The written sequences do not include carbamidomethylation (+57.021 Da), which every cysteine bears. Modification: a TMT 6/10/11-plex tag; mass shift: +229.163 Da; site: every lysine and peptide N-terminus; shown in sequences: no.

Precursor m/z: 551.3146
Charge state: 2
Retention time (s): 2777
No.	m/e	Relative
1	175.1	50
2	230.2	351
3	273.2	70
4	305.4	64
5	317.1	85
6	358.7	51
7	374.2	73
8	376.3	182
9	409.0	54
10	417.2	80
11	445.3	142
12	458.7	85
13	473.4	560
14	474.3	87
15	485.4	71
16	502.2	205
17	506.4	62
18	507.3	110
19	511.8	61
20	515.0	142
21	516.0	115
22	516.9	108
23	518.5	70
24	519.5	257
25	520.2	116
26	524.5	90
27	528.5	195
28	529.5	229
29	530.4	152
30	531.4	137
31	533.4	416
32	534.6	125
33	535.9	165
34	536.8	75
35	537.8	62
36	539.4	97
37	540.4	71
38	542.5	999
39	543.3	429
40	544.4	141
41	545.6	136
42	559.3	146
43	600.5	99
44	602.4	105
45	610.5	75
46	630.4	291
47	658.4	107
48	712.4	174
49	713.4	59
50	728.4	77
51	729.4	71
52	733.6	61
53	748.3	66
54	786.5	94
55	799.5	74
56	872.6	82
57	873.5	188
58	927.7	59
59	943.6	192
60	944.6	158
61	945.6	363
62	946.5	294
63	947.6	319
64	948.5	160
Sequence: GSQPLSQR
Estimated confidence: fairly high
Other candidates: n/a
Mods: only the fixed ones
Error: +0.5 ppm
Matched intensity: 19%
Bond coverage: 5 of 7
Protein: Tectonin beta-propeller repeat-containing protein 2 (TECPR2, O15040)
Protein positions: 436-443
Species: Homo sapiens
What each peak is:
175.1,y1
374.2,b2
502.2,b3
542.5,precursor-H2O²⁺
600.5,y5
712.4,b5
713.4,b5 isotope
728.4,y6
799.5,b6
927.7,b7

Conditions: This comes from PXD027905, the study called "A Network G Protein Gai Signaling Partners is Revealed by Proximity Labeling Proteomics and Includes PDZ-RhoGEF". Derived from Homo sapiens. The protease used was trypsin. Measured on Orbitrap Fusion (CID). Low-resolution MS/MS; allow 0.5 m/z on fragment masses.